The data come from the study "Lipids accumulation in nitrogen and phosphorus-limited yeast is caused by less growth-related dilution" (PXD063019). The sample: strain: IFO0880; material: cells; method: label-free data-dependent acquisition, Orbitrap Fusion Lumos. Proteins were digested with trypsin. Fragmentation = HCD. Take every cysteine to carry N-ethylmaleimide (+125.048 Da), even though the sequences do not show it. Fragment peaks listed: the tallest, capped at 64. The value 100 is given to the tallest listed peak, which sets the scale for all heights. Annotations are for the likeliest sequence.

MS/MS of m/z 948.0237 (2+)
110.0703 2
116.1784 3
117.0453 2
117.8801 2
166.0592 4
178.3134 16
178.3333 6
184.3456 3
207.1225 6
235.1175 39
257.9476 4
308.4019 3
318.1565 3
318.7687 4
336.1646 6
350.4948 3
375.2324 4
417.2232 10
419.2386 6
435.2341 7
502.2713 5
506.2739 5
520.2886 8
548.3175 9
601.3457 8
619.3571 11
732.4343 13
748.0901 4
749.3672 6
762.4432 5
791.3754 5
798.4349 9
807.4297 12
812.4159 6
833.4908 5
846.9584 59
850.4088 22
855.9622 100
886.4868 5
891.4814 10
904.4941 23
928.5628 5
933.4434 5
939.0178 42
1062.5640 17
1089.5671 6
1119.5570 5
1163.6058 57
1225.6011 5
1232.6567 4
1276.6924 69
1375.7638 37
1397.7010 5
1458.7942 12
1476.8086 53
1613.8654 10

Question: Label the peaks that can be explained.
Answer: 110.07: imm(H), 207.12: PH-CO internal, 235.12: PH internal, 318.16: PHT-H2O internal, 336.16: PHT internal, 375.23: y3+, 419.24: b4+, 435.23: PHTV internal, 502.27: b5-H2O+, 506.27: y4+, 520.29: b5+, 548.32: PHTVI internal, 601.35: b6-H2O+, 619.36: b6+, 732.43: b7+, 749.37: y6+, 798.43: y14-H2O++, 807.43: y14++, 833.49: b8+, 846.96: y15-H2O++, 850.41: y7+, 855.96: y15++, 891.48: y16++, 928.56: b9-H2O+, 939.02: precursor-H2O++, 1062.56: y9+, 1163.61: y10+, 1276.69: y11+, 1375.76: y12+, 1458.79: y13-H2O+, 1476.81: y13+, 1613.87: y14+

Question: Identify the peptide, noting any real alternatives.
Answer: IAPHTVITLVTNEMISR (99%)